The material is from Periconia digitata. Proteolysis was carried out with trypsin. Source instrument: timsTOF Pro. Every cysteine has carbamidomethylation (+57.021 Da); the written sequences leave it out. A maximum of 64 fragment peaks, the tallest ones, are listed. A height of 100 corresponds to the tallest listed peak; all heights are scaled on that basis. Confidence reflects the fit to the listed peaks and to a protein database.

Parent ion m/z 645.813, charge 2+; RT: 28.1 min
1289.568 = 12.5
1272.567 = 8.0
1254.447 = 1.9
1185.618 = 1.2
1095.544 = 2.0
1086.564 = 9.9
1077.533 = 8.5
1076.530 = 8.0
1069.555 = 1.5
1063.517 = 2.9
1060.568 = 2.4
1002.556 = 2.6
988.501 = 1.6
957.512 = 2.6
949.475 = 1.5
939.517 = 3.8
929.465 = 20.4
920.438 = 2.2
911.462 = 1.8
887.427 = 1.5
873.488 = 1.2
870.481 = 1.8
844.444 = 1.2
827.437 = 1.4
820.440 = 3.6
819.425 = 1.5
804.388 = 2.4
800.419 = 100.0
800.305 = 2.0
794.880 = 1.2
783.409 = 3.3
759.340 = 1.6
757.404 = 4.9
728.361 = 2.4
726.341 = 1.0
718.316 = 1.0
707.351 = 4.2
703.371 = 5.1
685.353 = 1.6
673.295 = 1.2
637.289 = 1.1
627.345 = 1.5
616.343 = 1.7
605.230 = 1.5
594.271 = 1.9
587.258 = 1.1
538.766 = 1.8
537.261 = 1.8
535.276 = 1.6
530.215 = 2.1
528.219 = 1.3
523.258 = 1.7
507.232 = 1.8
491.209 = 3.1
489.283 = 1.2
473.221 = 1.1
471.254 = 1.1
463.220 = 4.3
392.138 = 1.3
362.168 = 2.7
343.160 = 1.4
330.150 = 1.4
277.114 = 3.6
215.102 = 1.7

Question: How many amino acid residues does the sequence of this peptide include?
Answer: Length: 11 residues.

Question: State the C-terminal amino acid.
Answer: The residue is arginine (R).

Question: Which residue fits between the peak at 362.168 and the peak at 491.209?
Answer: Difference 129.041, in line with glutamate (E) (residue mass 129.043).

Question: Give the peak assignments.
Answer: 616.343 [y5]; 703.371 [y6]; 800.419 [y7]; 929.465 [y8]; 1076.530 [y9]; 538.766 [y9^2+]; 215.102 [b2]; 362.168 [b3]; 491.209 [b4]; 471.254 [y4-NH3]; 685.353 [y6-H2O]; 783.409 [y7-NH3]; 911.462 [y8-H2O]; 277.114 [internal FE]; 1077.533 [y9 13C]

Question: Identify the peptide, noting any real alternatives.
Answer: DVFEPSQLAER, 99%

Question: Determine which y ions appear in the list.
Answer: y5, y6, y7, y8 and y9.